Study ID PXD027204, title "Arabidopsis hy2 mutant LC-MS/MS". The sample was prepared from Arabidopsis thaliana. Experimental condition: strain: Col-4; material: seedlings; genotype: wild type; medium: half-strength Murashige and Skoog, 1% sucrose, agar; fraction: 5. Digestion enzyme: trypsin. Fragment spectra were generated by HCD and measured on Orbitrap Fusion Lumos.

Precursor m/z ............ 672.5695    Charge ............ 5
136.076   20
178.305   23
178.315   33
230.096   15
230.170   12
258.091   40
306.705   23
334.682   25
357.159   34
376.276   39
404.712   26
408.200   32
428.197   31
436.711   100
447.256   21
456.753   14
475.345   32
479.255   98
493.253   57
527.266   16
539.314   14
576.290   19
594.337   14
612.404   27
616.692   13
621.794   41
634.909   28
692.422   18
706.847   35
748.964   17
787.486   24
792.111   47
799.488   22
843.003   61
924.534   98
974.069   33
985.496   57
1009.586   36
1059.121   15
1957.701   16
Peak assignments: 376.276 -> y1 +K[TMT6plex] | 475.345 -> y2 +V | 612.404 -> y3 +H | 306.705 -> y3²⁺ | 634.909 -> y7²⁺ | 692.422 -> y8²⁺ +D | 748.964 -> y9²⁺ +I | 799.488 -> y10²⁺ +T | 843.003 -> y11²⁺ +S | 924.534 -> y12²⁺ +Y | 616.692 -> y12³⁺ | 974.069 -> y13²⁺ +V | 1009.586 -> y14²⁺ +A | 1059.121 -> y15²⁺ +V | 792.111 -> y17³⁺ +PC[Carbamidomethyl] | 539.314 -> b3 +[TMT6plex]-TAH | 334.682 -> b4²⁺ +E | 408.200 -> b5²⁺ +M[Oxidation] | 436.711 -> b6²⁺ +G | 985.496 -> b7 +I | 493.253 -> b7²⁺ | 621.794 -> b9²⁺ +PC[Carbamidomethyl] | 706.847 -> b11²⁺ +VA | 230.096 -> int(PC[Carbamidomethyl]-CO) | 258.091 -> int(PC[Carbamidomethyl]) | 357.159 -> int(PC[Carbamidomethyl]V) | 428.197 -> int(GIPC[Carbamidomethyl]) | 527.266 -> int(PC[Carbamidomethyl]VAV) | 136.076 -> imm Y | 230.170 -> intact tag
ID: [TMT6plex]-TAHEM[Oxidation]GIPC[Carbamidomethyl]VAVYSTIDK[TMT6plex]DALHVK[TMT6plex]
Conf.: 99%
Mods: a TMT 6/10/11-plex tag on the N-terminus, oxidation on M5, carbamidomethylation on C9, a TMT 6/10/11-plex tag on K18 and a TMT 6/10/11-plex tag on K24
Formula: C140[13C]12H247N34[15N]3O43S2
Mass error: +2.3 ppm
Intensity explained: 78%
Bonds covered: 17 of 23
Observed mass: 3357.811 Da